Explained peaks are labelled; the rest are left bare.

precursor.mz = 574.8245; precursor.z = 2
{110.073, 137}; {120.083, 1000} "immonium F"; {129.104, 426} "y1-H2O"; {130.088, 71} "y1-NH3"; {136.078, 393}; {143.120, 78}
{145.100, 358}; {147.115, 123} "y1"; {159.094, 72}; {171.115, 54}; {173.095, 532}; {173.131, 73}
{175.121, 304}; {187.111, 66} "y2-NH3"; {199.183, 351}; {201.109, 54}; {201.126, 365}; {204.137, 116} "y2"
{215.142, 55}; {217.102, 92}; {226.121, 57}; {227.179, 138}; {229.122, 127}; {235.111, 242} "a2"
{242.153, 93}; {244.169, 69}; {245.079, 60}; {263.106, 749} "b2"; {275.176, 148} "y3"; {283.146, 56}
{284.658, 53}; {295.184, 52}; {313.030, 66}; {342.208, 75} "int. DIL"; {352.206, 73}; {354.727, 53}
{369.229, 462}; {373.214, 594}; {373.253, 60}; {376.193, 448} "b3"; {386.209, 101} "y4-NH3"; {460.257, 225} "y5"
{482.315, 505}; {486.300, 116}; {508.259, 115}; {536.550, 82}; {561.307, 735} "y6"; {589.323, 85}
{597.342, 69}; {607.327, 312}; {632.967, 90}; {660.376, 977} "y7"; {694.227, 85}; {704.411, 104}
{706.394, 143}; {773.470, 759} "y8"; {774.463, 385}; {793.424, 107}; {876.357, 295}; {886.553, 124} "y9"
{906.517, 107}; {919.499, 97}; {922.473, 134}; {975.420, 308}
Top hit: FDILVTGQAGK [very strong]
Modified residues: none; Molecular formula: C52H85N13O16; Calculated monoisotopic mass: 1147.6237 Da; Measured neutral mass: 1147.634 Da; Order taken from the database: F1-D2, G7-Q8

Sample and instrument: Source species: Homo sapiens. The sample was digested using trypsin. The fragments were produced by HCD.